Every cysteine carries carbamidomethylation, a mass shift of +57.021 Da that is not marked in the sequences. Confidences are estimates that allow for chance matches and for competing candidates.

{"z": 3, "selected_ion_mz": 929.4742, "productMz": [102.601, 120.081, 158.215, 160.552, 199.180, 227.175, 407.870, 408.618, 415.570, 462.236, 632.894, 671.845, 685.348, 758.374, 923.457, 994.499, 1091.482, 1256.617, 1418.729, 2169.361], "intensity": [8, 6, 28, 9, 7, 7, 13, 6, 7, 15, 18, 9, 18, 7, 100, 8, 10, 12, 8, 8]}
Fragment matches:
- y8, 923.457
- y8^2, 462.236
- y9 +A, 994.499
- b2 +LL, 227.175
- b12^2, 685.348
- a2, 199.180
- imm. F, 120.081
Top hit: LLEQFVCAHTGIIFYAPYTGVCVK [tentative]

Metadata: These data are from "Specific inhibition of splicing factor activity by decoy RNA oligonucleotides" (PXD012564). Source organism: Homo sapiens. Sample details: strain: HEK293; material: nuclear extract; extract: biotinylated RNA oligonucleotide pull-down. The protease here was trypsin. Mass spectrometer: Q Exactive. These are deconvoluted peaks, so an ion of higher charge, the precursor included, can appear at its 1+ m/z.